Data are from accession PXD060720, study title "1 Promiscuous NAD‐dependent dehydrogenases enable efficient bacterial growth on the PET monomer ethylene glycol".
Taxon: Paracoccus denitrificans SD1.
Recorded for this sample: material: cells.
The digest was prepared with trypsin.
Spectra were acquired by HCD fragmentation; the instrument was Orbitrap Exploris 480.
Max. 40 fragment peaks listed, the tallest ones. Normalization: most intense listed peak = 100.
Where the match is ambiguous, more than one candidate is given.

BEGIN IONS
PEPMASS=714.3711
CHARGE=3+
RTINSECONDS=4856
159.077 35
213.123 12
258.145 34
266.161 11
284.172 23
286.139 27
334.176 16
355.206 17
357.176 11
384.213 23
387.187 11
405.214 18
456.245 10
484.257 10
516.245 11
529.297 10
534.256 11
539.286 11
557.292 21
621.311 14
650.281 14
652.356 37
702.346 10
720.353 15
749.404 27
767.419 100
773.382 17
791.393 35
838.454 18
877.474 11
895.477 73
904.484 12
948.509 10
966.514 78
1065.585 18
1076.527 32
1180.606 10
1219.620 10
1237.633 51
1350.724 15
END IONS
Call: TGVEGLYAIGDVAGAPW(ox)LAHK, probability 0.65; TGVEGLYAIGDVAGAP(ox)WLAHK, probability 0.10
The doubt is over which residue is modified.
Assignments (best match): {"b2": 159.077, "b3": 258.145, "y2-H2O": 266.161, "y2": 284.172, "int. GVE": 286.139, "int. GLY": 334.176, "y3": 355.206, "int. AIGD": 357.176, "y6 2+": 384.213, "b4": 387.187, "int. GLYA": 405.214, "int. APW(ox)L": 484.257, "a6": 529.297, "b6-H2O": 539.286, "b6": 557.292, "int. PW(ox)LAH": 621.311, "b7-H2O": 702.346, "b7": 720.353, "y6": 767.419, "b8-H2O": 773.382, "b8": 791.393, "y7": 838.454, "y8": 895.477, "b9": 904.484, "y9": 966.514, "y10": 1065.585, "b11": 1076.527, "y11": 1180.606, "y12-H2O": 1219.620, "y12": 1237.633, "y13": 1350.724}